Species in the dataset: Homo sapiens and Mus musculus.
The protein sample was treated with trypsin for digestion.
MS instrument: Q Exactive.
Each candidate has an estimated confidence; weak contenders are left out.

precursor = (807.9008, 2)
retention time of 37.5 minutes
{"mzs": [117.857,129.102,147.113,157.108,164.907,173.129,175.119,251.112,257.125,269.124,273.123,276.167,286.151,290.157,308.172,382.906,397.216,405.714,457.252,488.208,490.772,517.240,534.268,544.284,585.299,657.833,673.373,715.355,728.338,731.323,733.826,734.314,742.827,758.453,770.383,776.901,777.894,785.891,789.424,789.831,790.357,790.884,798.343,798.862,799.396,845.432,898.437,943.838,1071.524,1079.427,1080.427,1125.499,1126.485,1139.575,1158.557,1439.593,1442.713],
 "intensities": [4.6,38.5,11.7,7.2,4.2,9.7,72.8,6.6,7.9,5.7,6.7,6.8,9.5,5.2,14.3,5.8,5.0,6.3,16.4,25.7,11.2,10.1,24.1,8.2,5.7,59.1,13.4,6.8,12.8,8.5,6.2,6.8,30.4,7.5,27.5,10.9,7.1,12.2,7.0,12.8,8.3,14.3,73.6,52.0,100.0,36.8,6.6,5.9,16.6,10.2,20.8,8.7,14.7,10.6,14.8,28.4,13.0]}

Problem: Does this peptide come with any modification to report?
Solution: Negative.

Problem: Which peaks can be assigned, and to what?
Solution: 175.119 (y1 +R), 276.167 (y2 +T), 845.432 (y7), 1071.524 (y9 +PE), 1158.557 (y10 +S), 657.833 (y11++ +R), 457.252 (b4), 544.284 (b5 +S), 770.383 (b7 +PE), 157.108 (y1-H2O), 799.396 (p-NH3++), 517.240 (int. QTWT)

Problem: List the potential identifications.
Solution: KGDRSPEPGQTWTR - 99%

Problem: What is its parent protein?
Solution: Neuroblast differentiation-associated protein AHNAK (AHNAK, Q09666, Homo sapiens), residues 89 to 102.